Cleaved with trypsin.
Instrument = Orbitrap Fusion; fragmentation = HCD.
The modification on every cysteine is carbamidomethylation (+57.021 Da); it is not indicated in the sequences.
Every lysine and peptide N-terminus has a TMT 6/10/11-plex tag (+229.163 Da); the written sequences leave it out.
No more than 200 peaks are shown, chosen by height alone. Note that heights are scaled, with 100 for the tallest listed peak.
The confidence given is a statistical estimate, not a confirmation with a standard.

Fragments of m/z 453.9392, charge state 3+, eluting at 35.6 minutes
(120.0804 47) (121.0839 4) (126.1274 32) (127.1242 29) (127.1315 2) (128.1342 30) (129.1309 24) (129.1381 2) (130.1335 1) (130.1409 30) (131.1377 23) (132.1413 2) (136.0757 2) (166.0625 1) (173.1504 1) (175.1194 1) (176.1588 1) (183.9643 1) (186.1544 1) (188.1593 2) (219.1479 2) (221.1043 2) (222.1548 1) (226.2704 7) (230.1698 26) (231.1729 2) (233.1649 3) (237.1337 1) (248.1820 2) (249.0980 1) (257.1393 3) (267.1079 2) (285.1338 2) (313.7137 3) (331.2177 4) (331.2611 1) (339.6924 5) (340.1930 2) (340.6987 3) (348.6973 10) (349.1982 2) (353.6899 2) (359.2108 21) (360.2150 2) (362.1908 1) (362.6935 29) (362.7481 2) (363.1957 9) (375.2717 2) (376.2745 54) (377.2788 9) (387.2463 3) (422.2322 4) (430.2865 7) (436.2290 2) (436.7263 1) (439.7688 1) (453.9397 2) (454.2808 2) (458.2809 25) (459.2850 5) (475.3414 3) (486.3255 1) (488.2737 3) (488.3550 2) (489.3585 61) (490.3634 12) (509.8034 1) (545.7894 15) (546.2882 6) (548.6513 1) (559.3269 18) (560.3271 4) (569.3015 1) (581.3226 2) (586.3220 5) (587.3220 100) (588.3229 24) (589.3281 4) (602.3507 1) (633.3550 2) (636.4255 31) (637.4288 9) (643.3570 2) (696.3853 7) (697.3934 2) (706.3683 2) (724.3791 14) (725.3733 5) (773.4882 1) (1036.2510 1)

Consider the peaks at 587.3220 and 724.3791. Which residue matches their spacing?
That is a gap of 137.0571, so it matches histidine (H) (residue mass 137.0589).

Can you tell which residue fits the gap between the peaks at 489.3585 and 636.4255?
The two peaks differ by 147.0670; this matches phenylalanine (F), residue mass 147.0684.

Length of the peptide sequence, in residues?
7 amino acid residues.

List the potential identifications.
EVEHFLK (almost certain)

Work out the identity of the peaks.
imm F 120.0804; imm F isotope 121.0839; tag reporter 126.1274; tag reporter 127.1242; tag reporter 127.1315; tag reporter 128.1342; tag reporter 129.1309; tag reporter 129.1381; tag reporter 130.1335; tag reporter 130.1409; tag reporter 131.1377; tag reporter isotope 132.1413; tag ion 230.1698; tag ion isotope 231.1729; EH-H2O internal 249.0980; HF-CO internal 257.1393; EH internal 267.1079; HF internal 285.1338; a1 331.2177; b4-H2O^2+ 353.6899; b1 359.2108; b1 isotope 360.2150; b4^2+ 362.6935; b4^2+ isotope 363.1957; y1 376.2745; y1 isotope 377.2788; y4^2+ 387.2463; a2 430.2865; b5^2+ 436.2290; b5^2+ isotope 436.7263; precursor^3+ 453.9397; b2 458.2809; b2 isotope 459.2850; y2 489.3585; y2 isotope 490.3634; a3 559.3269; a3 isotope 560.3271; b3 587.3220; b3 isotope 588.3229; b3 2nd isotope 589.3281; y3 636.4255; y3 isotope 637.4288; a4 696.3853; a4 isotope 697.3934; b4-H2O 706.3683; b4 724.3791; y4 773.4882

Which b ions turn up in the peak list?
b1, b2, b3, b4 and b5.

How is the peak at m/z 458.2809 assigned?
m/z 458.2809 is due to b2, that is, the first 2 residues (EV), charge 1+.

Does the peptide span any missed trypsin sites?
None.